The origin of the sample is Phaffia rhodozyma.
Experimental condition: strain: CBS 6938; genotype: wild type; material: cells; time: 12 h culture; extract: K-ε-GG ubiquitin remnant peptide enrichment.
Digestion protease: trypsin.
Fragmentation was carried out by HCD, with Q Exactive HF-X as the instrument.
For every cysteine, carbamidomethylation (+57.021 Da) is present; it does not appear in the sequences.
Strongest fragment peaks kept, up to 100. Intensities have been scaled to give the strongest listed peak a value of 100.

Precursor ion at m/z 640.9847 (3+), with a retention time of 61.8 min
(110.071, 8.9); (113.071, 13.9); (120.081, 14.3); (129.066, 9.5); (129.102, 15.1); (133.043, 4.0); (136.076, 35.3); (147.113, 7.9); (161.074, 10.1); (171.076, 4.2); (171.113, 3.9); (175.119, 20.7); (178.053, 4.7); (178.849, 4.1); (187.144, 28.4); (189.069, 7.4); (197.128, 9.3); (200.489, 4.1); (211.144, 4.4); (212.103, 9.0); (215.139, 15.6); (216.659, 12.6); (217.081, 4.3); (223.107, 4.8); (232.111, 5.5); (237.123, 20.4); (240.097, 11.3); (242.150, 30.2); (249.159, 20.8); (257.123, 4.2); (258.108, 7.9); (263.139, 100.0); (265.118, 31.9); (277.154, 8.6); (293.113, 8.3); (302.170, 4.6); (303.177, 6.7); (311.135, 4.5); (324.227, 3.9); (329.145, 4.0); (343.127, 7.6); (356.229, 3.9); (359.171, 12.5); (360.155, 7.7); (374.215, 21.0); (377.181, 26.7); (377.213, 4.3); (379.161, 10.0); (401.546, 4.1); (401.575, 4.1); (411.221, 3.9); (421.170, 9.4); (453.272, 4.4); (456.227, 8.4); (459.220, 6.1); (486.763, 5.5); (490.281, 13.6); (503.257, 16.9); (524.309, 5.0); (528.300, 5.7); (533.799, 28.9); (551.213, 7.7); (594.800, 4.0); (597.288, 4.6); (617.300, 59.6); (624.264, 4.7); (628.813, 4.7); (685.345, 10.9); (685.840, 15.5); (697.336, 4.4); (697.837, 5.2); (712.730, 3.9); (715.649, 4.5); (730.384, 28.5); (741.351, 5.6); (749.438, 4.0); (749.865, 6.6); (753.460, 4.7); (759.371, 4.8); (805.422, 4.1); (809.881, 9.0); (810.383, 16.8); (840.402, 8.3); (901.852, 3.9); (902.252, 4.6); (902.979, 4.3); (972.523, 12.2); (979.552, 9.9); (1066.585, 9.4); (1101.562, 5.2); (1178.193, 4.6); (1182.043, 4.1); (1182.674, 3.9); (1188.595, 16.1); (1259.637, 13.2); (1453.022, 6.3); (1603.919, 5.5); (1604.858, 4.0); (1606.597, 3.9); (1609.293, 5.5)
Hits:
1. GALYEQASEK[GG]INEAQR [99%]
Modified residues: a diglycine remnant of ubiquitin on K10 | Chemical formula: C80H129N25O30 | Calculated mass: 1919.9337 Da | Precursor error: -0.8 ppm | Bond coverage: 12 of 15 | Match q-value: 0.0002 | Protein: TPR-containing nuclear phosphoprotein that regulates K( ) uptake (A0A0F7SEY4) | Residues: 132-147 | Measured neutral mass: 1919.932 Da | Order taken from the database: G1-A2, Y4-Q6
Peaks accounted for: 129.066 -> b2, 136.076 -> Imm-Y, 175.119 -> y1, 242.150 -> b3, 303.177 -> y2, 311.135 -> internal EQA-H2O, 329.145 -> internal EQA, 374.215 -> y3, 421.170 -> internal YEQ, 459.220 -> internal SEK[GG], 486.763 -> y7++, 503.257 -> y4, 594.800 -> y9++, 617.300 -> y5, 685.345 -> y11-H2O++, 685.840 -> y11-NH3++, 730.384 -> y6, 749.865 -> y12-H2O++, 809.881 -> b14++, 810.383 -> b14++ isotope, 840.402 -> y13++, 972.523 -> y7, 1101.562 -> y8, 1188.595 -> y9, 1259.637 -> y10